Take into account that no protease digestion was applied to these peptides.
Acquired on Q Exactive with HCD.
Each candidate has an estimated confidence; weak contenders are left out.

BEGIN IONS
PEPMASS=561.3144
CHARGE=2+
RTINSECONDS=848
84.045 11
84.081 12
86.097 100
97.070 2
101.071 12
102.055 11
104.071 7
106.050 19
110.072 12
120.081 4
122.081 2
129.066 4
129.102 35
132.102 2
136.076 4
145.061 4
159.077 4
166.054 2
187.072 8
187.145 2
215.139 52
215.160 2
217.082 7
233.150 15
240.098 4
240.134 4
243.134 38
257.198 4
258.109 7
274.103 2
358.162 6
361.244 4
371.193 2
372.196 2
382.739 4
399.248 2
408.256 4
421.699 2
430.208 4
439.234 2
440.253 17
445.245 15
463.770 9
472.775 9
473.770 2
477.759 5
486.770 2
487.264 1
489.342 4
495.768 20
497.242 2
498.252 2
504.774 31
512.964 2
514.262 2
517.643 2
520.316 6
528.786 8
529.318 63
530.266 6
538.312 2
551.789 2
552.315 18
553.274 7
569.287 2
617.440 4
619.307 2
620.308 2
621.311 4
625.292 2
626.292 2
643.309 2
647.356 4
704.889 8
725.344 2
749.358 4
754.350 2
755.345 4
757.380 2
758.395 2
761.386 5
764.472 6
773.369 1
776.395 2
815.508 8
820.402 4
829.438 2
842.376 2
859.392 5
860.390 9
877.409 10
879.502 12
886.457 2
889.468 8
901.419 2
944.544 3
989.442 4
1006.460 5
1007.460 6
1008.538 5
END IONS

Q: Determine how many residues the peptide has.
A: It contains 9 residues.

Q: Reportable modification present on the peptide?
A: Yes; oxidation on M4.

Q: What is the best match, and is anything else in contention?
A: IEDM[+15.9949]KKKTL [confident]

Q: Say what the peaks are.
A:
mz,ion
84.045,E-H2O immonium
84.081,K-NH3 immonium
86.097,L/I immonium
102.055,E immonium
132.102,y1
215.139,a2
233.150,y2
243.134,b2
257.198,internal KK
358.162,b3
361.244,y3
372.196,b6-H2O++
382.739,y6++
408.256,y7-CH4SO++
440.253,y7++
445.245,b7++
472.775,y8-CH4SO++
489.342,y4
495.768,b8++
504.774,y8++
529.318,prec-CH4SO++
552.315,prec-H2O++
617.440,y5
761.386,b6
764.472,y6
879.502,y7
944.544,y8-CH4SO
1008.538,y8

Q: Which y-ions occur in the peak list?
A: y1, y2, y3, y4, y5, y6, y7 and y8.

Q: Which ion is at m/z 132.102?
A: The signal at m/z 132.102 is annotated y1: the last residue (L), charge 1+.

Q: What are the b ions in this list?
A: b2, b3, b6, b7 and b8.

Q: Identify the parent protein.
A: Dedicator of cytokinesis protein 8 (DOCK8, Q8NF50), residues 1949 to 1957.